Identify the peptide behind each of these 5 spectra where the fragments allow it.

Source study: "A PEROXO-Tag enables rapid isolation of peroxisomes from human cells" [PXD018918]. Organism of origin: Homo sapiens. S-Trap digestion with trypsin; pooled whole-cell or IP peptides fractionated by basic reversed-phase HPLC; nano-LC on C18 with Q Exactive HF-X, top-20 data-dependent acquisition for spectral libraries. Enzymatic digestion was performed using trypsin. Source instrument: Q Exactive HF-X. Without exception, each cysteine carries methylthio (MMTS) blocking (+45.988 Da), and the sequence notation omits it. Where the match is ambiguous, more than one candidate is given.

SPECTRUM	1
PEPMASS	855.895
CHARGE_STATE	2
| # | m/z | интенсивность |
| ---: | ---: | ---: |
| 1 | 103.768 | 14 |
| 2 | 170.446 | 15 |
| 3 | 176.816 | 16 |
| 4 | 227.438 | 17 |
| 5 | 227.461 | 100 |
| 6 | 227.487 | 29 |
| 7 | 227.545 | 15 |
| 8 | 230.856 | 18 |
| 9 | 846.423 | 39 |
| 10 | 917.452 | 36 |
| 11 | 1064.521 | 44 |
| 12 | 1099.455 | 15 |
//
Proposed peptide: LGNNCVFAPADVTSEK (0.60)
Labelled peaks: 846.423 [y8], 917.452 [y9], 1064.521 [y10]

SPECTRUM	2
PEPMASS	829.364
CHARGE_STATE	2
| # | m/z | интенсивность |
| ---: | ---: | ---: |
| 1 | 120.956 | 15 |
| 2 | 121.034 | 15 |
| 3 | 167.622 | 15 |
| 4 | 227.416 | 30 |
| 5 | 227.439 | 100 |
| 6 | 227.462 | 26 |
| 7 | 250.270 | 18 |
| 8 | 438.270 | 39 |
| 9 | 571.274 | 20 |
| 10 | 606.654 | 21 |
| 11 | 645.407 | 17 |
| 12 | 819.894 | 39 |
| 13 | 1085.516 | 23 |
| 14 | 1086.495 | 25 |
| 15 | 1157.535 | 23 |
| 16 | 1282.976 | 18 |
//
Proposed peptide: QDEHGYISRCFTR (0.40)
Labelled peaks: 1086.495 [b9]

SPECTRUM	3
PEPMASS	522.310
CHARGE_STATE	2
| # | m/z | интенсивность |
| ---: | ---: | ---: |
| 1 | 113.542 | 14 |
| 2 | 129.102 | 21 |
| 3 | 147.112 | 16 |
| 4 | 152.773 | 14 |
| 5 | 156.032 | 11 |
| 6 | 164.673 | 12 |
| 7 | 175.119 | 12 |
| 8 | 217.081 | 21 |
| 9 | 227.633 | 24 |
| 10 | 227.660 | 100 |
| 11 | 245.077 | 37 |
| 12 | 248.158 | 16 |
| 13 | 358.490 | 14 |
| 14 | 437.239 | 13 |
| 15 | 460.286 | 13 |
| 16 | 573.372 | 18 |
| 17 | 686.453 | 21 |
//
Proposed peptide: DEILLANKK (0.95)
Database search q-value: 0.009
Labelled peaks: 147.112 [y1], 460.286 [y4], 573.372 [y5], 686.453 [y6], 245.077 [b2], 129.102 [y1-H2O], 217.081 [a2]

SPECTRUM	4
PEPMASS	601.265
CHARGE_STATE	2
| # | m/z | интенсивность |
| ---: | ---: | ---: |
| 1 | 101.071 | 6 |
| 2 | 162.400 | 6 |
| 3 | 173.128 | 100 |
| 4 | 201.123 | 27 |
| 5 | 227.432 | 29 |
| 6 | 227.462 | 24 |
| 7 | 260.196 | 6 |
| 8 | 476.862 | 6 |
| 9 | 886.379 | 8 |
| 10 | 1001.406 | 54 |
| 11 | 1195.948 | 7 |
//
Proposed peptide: TVDSCFQDLK (0.85)
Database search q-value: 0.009
Labelled peaks: 260.196 [y2], 886.379 [y7], 1001.406 [y8], 201.123 [b2], 173.128 [a2], 101.071 [immonium Q]

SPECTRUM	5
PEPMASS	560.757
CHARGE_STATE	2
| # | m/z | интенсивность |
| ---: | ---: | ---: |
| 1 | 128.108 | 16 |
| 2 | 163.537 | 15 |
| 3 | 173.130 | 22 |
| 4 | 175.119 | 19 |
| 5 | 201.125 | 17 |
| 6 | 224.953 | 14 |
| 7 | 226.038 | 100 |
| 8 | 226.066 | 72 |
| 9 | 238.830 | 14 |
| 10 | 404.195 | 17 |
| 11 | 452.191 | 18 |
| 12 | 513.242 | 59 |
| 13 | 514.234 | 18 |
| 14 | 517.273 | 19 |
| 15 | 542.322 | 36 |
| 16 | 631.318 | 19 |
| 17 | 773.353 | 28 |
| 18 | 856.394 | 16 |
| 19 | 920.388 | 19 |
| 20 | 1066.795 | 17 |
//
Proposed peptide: ETMQNLNDR (0.90)
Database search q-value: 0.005
Labelled peaks: 175.119 [y1], 404.195 [y3], 517.273 [y4], 631.318 [y5]